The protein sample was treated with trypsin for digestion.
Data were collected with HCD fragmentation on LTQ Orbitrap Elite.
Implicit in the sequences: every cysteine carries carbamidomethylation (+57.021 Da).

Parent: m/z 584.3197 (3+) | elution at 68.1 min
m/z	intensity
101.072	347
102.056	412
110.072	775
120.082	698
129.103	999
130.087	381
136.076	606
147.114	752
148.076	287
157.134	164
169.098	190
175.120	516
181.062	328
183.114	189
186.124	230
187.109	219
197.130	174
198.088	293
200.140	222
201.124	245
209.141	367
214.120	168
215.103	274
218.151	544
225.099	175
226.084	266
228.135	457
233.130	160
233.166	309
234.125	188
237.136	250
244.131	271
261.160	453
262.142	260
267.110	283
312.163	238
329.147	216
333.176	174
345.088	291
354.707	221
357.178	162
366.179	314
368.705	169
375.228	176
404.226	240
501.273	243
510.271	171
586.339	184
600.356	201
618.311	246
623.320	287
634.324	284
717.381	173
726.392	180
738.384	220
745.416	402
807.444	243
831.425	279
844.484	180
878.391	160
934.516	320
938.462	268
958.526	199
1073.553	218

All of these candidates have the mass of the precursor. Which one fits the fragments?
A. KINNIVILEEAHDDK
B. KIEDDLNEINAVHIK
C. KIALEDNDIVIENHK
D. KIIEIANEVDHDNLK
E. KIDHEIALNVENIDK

The answer is E, KIDHEIALNVENIDK.

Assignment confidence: secure, 99%
Ions assigned: 147.11 y(1), 262.14 y(2), 375.23 y(3), 618.31 y(5), 717.38 y(6), 831.43 y(7), 623.32 b(5), 312.16 b(5)^2, 368.71 b(6)^2, 807.44 b(7), 404.23 b(7)^2, 745.42 b(13)^2, 129.10 y(1)-H2O, 130.09 y(1)-NH3, 244.13 y(2)-H2O, 357.18 internal ENI, 366.18 internal IDH, 102.06 imm(E), 110.07 imm(H)